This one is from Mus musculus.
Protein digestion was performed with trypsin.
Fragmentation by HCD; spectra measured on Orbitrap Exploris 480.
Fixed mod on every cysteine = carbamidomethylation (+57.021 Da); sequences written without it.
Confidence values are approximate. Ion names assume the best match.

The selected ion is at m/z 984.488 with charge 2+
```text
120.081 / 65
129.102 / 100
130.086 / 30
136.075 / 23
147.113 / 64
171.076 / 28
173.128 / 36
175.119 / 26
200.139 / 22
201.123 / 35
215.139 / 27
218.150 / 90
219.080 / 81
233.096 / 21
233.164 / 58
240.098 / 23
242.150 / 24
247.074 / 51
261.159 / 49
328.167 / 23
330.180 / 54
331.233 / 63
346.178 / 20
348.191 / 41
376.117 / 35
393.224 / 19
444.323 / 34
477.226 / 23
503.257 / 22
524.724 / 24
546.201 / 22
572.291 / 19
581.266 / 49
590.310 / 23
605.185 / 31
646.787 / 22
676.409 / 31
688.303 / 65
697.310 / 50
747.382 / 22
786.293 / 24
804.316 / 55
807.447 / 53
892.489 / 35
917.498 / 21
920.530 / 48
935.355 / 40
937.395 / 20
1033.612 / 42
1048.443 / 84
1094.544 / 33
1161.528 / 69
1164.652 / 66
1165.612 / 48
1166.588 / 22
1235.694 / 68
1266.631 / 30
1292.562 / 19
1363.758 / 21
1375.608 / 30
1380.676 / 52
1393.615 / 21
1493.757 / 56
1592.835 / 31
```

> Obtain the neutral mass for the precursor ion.
In daltons, 1966.961, from (m/z − 1.00728) × 2.

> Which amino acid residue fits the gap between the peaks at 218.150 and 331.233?
The residue mass of leucine or isoleucine (L/I) is 113.084, which matches the gap of 113.083.

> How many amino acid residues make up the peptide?
It has 17 residues.

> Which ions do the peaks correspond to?
129.102  y1-H2O
130.086  y1-NH3
147.113  y1
200.139  y2-H2O
201.123  y2-NH3
218.150  y2
219.080  a2
233.096  internal MT
247.074  b2
328.167  internal IMT-H2O
331.233  y3
346.178  internal IMT
376.117  b3
444.323  y4
524.724  b9++
581.266  b10++
605.185  b5
646.787  b11++
676.409  y6
688.303  b12-H2O++
697.310  b12++
804.316  b7
807.447  y7
920.530  y8
935.355  b8
1033.612  y9
1048.443  b9
1161.528  b10
1164.652  y10
1235.694  y11
1292.562  b11
1375.608  b12-H2O
1393.615  b12

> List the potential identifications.
DMENDKAMLIMTMLLAK, almost certain, 99%
Another precursor seems to contribute: LFSLEQQASILQVLNTASDKELEAFR, charge 3, m/z 984.19; its peaks: y1 175.119, b2 261.159, b3 348.191, y3 393.224, y7 892.489, y9 1094.544, y11 1266.631, y12 1380.676, y13 1493.757, y14 1592.835